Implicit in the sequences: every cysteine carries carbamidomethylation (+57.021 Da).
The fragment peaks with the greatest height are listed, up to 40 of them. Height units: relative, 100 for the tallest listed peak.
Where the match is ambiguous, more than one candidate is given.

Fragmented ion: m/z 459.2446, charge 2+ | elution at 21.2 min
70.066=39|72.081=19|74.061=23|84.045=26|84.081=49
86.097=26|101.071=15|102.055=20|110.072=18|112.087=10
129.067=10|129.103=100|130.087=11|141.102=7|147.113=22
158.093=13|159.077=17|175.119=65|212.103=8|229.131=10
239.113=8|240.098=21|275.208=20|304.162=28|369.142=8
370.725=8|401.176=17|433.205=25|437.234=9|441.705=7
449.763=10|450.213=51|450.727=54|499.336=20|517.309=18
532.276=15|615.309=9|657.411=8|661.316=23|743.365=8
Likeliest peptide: REDVATAR 90%
Modified residues: none; Chemical formula: C36H64N14O14; Calculated monoisotopic mass: 916.4726 Da; Precursor error: +2.2 ppm; Share of listed intensity explained: 33%; Protein match: RNA-binding protein MEX3A (MEX3A, A1L020); Location: 183-190; Organism: Homo sapiens; Neutral mass: 916.475 Da
Explained peaks: 72.081 (V immonium) | 74.061 (T immonium) | 84.045 (E-18 immonium) | 102.055 (E immonium) | 112.087 (R-17 immonium) | 158.093 (y1-17) | 175.119 (y1) | 229.131 (y2-17) | 401.176 (b3) | 450.727 (precursor-17^2) | 517.309 (y5) | 615.309 (y6-17) | 743.365 (b7)

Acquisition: Source species: Homo sapiens. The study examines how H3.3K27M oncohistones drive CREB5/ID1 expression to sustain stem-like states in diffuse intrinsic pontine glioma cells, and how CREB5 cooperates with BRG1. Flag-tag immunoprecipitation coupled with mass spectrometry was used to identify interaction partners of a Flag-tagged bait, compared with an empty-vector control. Sample details: material: anti-Flag immunoprecipitate from whole-cell lysate; extract: Flag affinity pull-down, SDS-PAGE gel bands. Digested with trypsin. The peptide ions were fragmented by HCD; the mass spectrometer was Q Exactive HF.